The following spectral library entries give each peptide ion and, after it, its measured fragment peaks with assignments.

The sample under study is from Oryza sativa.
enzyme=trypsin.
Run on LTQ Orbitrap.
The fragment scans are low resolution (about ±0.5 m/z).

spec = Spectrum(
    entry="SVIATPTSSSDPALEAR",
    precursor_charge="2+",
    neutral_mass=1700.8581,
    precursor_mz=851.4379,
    peakList=[(1230.42,100,"y12"),(758.18,20,"y15²⁺"),(833.37,18),(656.32,18,"y6"),(1331.52,14,"y13"),(749.40,12,"y15-H2O²⁺"),(692.91,11,"y14-H2O²⁺"),(945.35,10,"y9"),(454.04,9,"b5-H2O"),(615.95,8,"y12²⁺"),(1327.47,8,"b14"),(472.15,7,"b5"),(375.31,6,"y3"),(798.29,6),(842.38,5,"prec-H2O²⁺"),(738.58,5),(1309.51,5,"b14-H2O"),(371.07,5,"b4"),(1212.47,5,"y12-H2O"),(701.84,4,"y14²⁺"),(1046.59,4,"b11"),(799.05,4),(1045.94,4),(1438.42,3),(444.28,3,"a5"),(426.00,3),(666.40,3,"y13²⁺"),(1133.62,3,"y11"),(826.30,3,"b9-H2O"),(1402.59,3,"y14"),(1527.02,3),(1028.33,3,"b11-H2O"),(808.27,3),(775.71,3),(790.61,3),(1231.37,3,"y12+i"),(739.42,3),(931.64,2),(992.84,2),(436.40,2),(353.08,2,"b4-H2O"),(895.33,2),(300.08,2,"b3"),(721.45,2),(771.74,2),(684.23,2),(823.72,2),(704.31,2),(340.90,2),(732.13,2),(1214.34,2),(999.62,2),(751.67,2),(784.09,2),(771.14,2),(821.53,2),(912.98,2),(1018.36,2),(694.98,2),(811.97,2),(806.62,2),(838.67,2),(1117.28,2),(719.99,2)]
)
ID confidence: 0.99

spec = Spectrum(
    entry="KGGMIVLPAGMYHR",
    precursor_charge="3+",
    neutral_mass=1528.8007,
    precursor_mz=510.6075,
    peakList=[(416.36,100,"y7²⁺"),(577.35,60),(699.38,58,"b7"),(831.43,41,"y7"),(586.35,35,"b6"),(663.35,29,"y5"),(501.43,27),(373.21,27),(443.16,18),(701.57,16,"y13²⁺"),(690.48,16),(475.34,15,"y3"),(819.48,14),(578.46,14),(700.41,12,"b7+i"),(472.77,12,"y8²⁺"),(734.37,12,"y6"),(272.21,10),(330.04,10),(520.39,10),(312.16,9,"y2"),(647.24,8),(832.49,8,"y7+i"),(487.26,8,"b5"),(587.41,7,"b6+i"),(572.78,7),(664.42,7,"y5+i"),(500.30,6),(691.51,6),(820.53,5),(410.23,5),(606.39,5,"y4"),(924.53,5,"b10"),(682.35,5),(425.25,4),(492.27,4),(415.13,4),(201.15,4),(398.56,4),(374.37,4),(629.28,4),(748.15,4),(906.55,4,"b10-H2O"),(407.11,4),(175.18,3,"y1"),(476.37,3,"y3+i"),(569.28,3),(543.58,3),(332.18,3,"y5²⁺"),(458.33,3),(735.31,3,"y6+i"),(502.48,3),(818.52,3),(867.52,3,"b9"),(498.87,3),(571.26,3),(473.48,3),(678.38,3,"b13²⁺"),(332.94,3),(243.10,3,"b3"),(521.42,3),(482.27,3),(648.35,3),(453.69,2)]
)
ID confidence: 0.99